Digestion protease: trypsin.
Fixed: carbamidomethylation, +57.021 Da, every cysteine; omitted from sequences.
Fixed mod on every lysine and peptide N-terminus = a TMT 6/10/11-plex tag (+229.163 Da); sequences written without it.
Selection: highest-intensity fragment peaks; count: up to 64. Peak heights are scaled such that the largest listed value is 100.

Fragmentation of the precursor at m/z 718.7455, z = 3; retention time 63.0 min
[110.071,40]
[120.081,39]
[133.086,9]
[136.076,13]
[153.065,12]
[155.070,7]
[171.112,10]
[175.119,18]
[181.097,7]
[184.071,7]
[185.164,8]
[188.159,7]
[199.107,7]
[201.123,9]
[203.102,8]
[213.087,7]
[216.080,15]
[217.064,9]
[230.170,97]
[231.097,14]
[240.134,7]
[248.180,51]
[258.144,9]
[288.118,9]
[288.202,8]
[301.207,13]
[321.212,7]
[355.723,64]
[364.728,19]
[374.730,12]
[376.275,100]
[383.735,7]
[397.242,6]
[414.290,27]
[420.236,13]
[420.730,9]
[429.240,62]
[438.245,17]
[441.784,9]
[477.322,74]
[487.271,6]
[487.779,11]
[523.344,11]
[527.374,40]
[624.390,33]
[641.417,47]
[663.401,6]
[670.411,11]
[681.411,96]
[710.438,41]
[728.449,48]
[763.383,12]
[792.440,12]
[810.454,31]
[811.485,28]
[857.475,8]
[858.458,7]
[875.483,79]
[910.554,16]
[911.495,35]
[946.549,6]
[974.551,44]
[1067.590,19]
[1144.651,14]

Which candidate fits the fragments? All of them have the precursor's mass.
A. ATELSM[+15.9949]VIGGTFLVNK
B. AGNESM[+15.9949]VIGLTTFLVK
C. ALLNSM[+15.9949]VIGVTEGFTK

ALLNSM[+15.9949]VIGVTEGFTK, listed as C. Matches (b and y ions) = 2 for A, 2 for B and 15 for C.

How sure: 0.99
Annotation: 376.275 y1, 230.170 whole tag, 681.411 y4, 875.483 b6, 477.322 y2, 728.449 b5, 641.417 b4, 974.551 b7, 710.438 b5-H2O, 527.374 b3, 120.081 F immonium, 911.495 y6, 624.390 y3, 810.454 y5, 811.485 b6-CH4SO, 414.290 b2, 1067.590 y8, 910.554 b7-CH4SO, 1144.651 b9, 231.097 internal TE, 301.207 b1, 792.440 y5-H2O, 171.112 internal IG, 288.118 internal TEG, 258.144 internal GVT, 201.123 internal VT, 203.102 internal TE-CO, 857.475 b6-H2O, 858.458 b6-NH3, 213.087 internal TE-H2O, 240.134 internal GVT-H2O, 663.401 y4-H2O